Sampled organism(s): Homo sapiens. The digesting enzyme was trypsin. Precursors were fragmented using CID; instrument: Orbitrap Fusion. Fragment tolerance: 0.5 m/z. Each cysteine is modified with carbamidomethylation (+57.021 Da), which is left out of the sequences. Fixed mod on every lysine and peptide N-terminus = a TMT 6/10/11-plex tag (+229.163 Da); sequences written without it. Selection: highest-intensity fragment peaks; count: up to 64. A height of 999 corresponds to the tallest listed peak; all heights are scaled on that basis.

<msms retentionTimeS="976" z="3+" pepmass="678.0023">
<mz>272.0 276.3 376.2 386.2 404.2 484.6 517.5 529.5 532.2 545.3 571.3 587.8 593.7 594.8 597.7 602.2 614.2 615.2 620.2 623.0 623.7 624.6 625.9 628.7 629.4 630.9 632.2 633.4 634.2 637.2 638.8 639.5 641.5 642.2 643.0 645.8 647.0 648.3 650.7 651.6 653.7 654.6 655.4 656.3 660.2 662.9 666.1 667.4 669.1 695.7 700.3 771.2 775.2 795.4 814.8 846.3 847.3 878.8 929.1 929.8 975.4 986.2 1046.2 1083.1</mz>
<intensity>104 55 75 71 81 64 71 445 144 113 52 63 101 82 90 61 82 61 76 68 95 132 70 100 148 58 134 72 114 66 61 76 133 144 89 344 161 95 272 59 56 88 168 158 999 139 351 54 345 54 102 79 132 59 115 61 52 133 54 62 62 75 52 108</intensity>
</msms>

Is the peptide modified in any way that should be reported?
No modification to report.

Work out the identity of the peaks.
* 660.2 = y5
* 529.5 = b8 2+
* 629.4 = b10 2+
* 532.2 = y4
* 642.2 = y5-H2O
* 878.8 = b14 2+
* 775.2 = y6
* 814.8 = b13 2+
* 700.3 = b4
* 593.7 = b9 2+
* 404.2 = y3
* 620.2 = b10-H2O 2+
* 986.2 = b7
* 587.8 = y10 2+
* 975.4 = y8
* 846.3 = y7
* 1046.2 = y9

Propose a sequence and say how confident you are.
QDVQASQAEADQQQTR (0.99)

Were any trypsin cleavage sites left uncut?
Count: 0.

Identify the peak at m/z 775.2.
m/z 775.2, ion y6, the last 6 residues (DQQQTR), charge 1+.

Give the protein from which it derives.
Ribosome-binding protein 1 (RRBP1, Q9P2E9), residues 973 to 988.

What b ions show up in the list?
b4, b7, b8, b9, b10, b13 and b14.